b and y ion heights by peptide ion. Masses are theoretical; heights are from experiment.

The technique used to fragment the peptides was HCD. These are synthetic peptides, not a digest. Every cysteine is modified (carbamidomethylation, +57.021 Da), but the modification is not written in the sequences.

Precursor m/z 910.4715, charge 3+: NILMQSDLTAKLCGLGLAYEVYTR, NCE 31
mass=175.119;height=490 <y1>
mass=228.134;height=1000 <b2>
mass=341.218;height=794 <b3>
mass=538.298;height=164 <y4>
mass=667.341;height=188 <y5>
mass=821.935;height=162 <y14++>
mass=830.404;height=605 <y6>
mass=857.453;height=186 <y15++>
mass=901.441;height=560 <y7>
mass=964.519;height=238 <y17++>
mass=1022.033;height=233 <y18++>
mass=1065.549;height=189 <y19++>
mass=1071.547;height=453 <y9>
mass=1184.631;height=186 <y10>
mass=1195.098;height=242 <y21++>
mass=1241.652;height=477 <y11>
mass=1251.640;height=400 <y22++>
mass=1401.683;height=396 <y12>
mass=1514.767;height=288 <y13>

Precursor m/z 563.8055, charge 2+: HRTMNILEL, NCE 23
mass=132.102;height=31 <y1>
mass=261.145;height=72 <y2>
mass=294.167;height=12 <b2>
mass=320.653;height=25 <b5++>
mass=374.229;height=38 <y3>
mass=377.195;height=313 <b6++>
mass=395.215;height=6 <b3>
mass=433.737;height=357 <b7++>
mass=487.313;height=7 <y4>
mass=498.258;height=1000 <b8++>
mass=526.255;height=8 <b4>
mass=640.298;height=37 <b5>
mass=753.382;height=187 <b6>
mass=866.466;height=309 <b7>
mass=989.545;height=8 <y8>
mass=995.509;height=77 <b8>

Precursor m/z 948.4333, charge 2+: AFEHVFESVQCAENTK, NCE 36
mass=147.113;height=149 <y1>
mass=219.113;height=113 <b2>
mass=248.160;height=308 <y2>
mass=362.203;height=365 <y3>
mass=485.214;height=1000 <b4>
mass=491.246;height=134 <y4>
mass=562.283;height=221 <y5>
mass=584.283;height=574 <b5>
mass=722.314;height=365 <y6>
mass=731.351;height=165 <b6>
mass=850.372;height=117 <y7>
mass=947.426;height=223 <b8>
mass=1036.473;height=134 <y9>
mass=1046.494;height=149 <b9>
mass=1312.584;height=313 <y11>
mass=1411.652;height=96 <y12>

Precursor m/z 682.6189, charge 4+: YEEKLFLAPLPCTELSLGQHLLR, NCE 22
mass=175.119;height=6 <y1>
mass=288.203;height=4 <y2>
mass=293.113;height=30 <b2>
mass=362.217;height=3 <y6++>
mass=401.287;height=5 <y3>
mass=405.705;height=6 <b6++>
mass=418.759;height=4 <y7++>
mass=422.156;height=7 <b3>
mass=462.247;height=37 <b7++>
mass=476.254;height=2 <y12+++>
mass=497.766;height=145 <b8++>
mass=508.605;height=522 <y13+++>
mass=518.817;height=8 <y9++>
mass=538.346;height=9 <y4>
mass=546.292;height=231 <b9++>
mass=546.299;height=231 <y14+++>
mass=550.251;height=7 <b4>
mass=578.650;height=433 <y15+++>
mass=583.338;height=9 <y10++>
mass=602.329;height=81 <y16+++>
mass=602.834;height=80 <b10++>
mass=633.862;height=25 <y11++>
mass=640.024;height=3 <y17+++>
mass=651.361;height=4 <b11++>
mass=663.335;height=7 <b5>
mass=666.405;height=3 <y5>
mass=713.877;height=37 <y12++>
mass=723.426;height=18 <y6>
mass=731.376;height=3 <b12++>
mass=762.404;height=1000 <y13++>
mass=769.440;height=2 <y20+++>
mass=810.403;height=23 <b6>
mass=812.454;height=27 <y21+++>
mass=818.946;height=49 <y14++>
mass=836.510;height=5 <y7>
mass=846.421;height=3 <b14++>
mass=855.468;height=5 <y22+++>
mass=867.472;height=372 <y15++>
mass=902.991;height=33 <y16++>
mass=923.487;height=56 <b7>
mass=959.533;height=4 <y17++>
mass=994.524;height=215 <b8>
mass=1036.626;height=5 <y9>
mass=1089.609;height=2 <y19++>
mass=1091.577;height=5 <b9>
mass=1165.669;height=3 <y10>
mass=1204.661;height=77 <b10>
mass=1266.716;height=4 <y11>

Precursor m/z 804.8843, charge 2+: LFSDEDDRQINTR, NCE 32
mass=175.119;height=270 <y1>
mass=261.160;height=187 <b2>
mass=276.167;height=76 <y2>
mass=348.192;height=41 <b3>
mass=390.210;height=126 <y3>
mass=394.230;height=1000 <y6++>
mass=451.744;height=978 <y7++>
mass=503.294;height=117 <y4>
mass=509.257;height=200 <y8++>
mass=553.741;height=11 <b9++>
mass=573.779;height=754 <y9++>
mass=610.283;height=11 <b10++>
mass=674.808;height=95 <y11++>
mass=707.288;height=13 <b6>
mass=748.342;height=118 <y12++>
mass=787.453;height=45 <y6>
mass=822.315;height=48 <b7>
mass=902.480;height=15 <y7>
mass=978.416;height=50 <b8>
mass=1106.475;height=48 <b9>
mass=1219.559;height=48 <b10>
mass=1333.602;height=58 <b11>
mass=1434.650;height=34 <b12>

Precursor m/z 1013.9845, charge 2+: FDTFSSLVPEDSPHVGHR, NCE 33
mass=175.119;height=64 <y1>
mass=263.103;height=41 <b2>
mass=312.178;height=12 <y2>
mass=364.150;height=77 <b3>
mass=369.199;height=73 <y3>
mass=468.268;height=20 <y4>
mass=511.219;height=16 <b4>
mass=565.771;height=73 <y10++>
mass=598.251;height=16 <b5>
mass=702.379;height=70 <y6>
mass=780.354;height=64 <b14++>
mass=789.411;height=299 <y7>
mass=798.367;height=32 <b7>
mass=897.435;height=13 <b8>
mass=904.438;height=63 <y8>
mass=1130.534;height=1000 <y10>
mass=1229.602;height=177 <y11>
mass=1342.686;height=35 <y12>
mass=1429.718;height=21 <y13>
mass=1516.750;height=17 <y14>

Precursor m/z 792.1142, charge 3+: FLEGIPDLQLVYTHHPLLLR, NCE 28
mass=175.119;height=26 <y1>
mass=261.160;height=139 <b2>
mass=288.203;height=11 <y2>
mass=390.202;height=48 <b3>
mass=401.287;height=8 <y3>
mass=447.224;height=150 <b4>
mass=560.308;height=68 <b5>
mass=575.330;height=12 <y9++>
mass=611.424;height=68 <y5>
mass=681.406;height=13 <y11++>
mass=745.436;height=22 <y12++>
mass=748.483;height=38 <y6>
mass=801.978;height=59 <y13++>
mass=859.491;height=16 <y14++>
mass=885.542;height=26 <y7>
mass=908.017;height=1000 <y15++>
mass=964.559;height=27 <y16++>
mass=986.589;height=32 <y8>
mass=993.070;height=131 <y17++>
mass=1057.591;height=188 <y18++>
mass=1114.134;height=10 <y19++>
mass=1149.653;height=71 <y9>
mass=1248.721;height=28 <y10>
mass=1361.805;height=18 <y11>

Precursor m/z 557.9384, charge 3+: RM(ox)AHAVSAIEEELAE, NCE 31
mass=148.060;height=563 <y1>
mass=219.098;height=353 <y2>
mass=332.182;height=25 <y3>
mass=341.676;height=22 <b6++>
mass=385.192;height=42 <b7++>
mass=420.711;height=320 <b8++>
mass=477.253;height=237 <b9++>
mass=512.240;height=35 <b4>
mass=541.774;height=504 <b10++>
mass=583.277;height=41 <b5>
mass=606.296;height=588 <b11++>
mass=670.817;height=1000 <b12++>
mass=682.345;height=86 <b6>
mass=840.414;height=79 <b8>
mass=953.499;height=68 <b9>
mass=1082.541;height=29 <b10>

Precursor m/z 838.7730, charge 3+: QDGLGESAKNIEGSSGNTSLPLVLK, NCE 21
mass=147.113;height=238 <y1>
mass=244.093;height=212 <b2>
mass=260.197;height=487 <y2>
mass=301.114;height=228 <b3>
mass=359.265;height=138 <y3>
mass=414.198;height=448 <b4>
mass=471.220;height=110 <b5>
mass=557.280;height=152 <b11++>
mass=569.402;height=1000 <y5>
mass=600.262;height=136 <b6>
mass=621.802;height=367 <b12++>
mass=636.862;height=150 <y13++>
mass=650.312;height=164 <b13++>
mass=682.486;height=210 <y6>
mass=693.828;height=302 <b14++>
mass=701.383;height=250 <y14++>
mass=737.344;height=262 <b15++>
mass=765.855;height=143 <b16++>
mass=769.518;height=713 <y7>
mass=822.877;height=350 <b17++>
mass=870.566;height=522 <y8>
mass=873.400;height=246 <b18++>
mass=958.028;height=391 <y19++>
mass=984.609;height=313 <y9>
mass=1022.550;height=157 <y20++>
mass=1041.630;height=669 <y10>
mass=1051.060;height=792 <y21++>
mass=1107.602;height=157 <y22++>
mass=1113.553;height=203 <b11>
mass=1128.061;height=162 <b23++>
mass=1136.113;height=332 <y23++>
mass=1215.694;height=166 <y12>
mass=1242.596;height=155 <b12>
mass=1272.716;height=508 <y13>
mass=1401.758;height=242 <y14>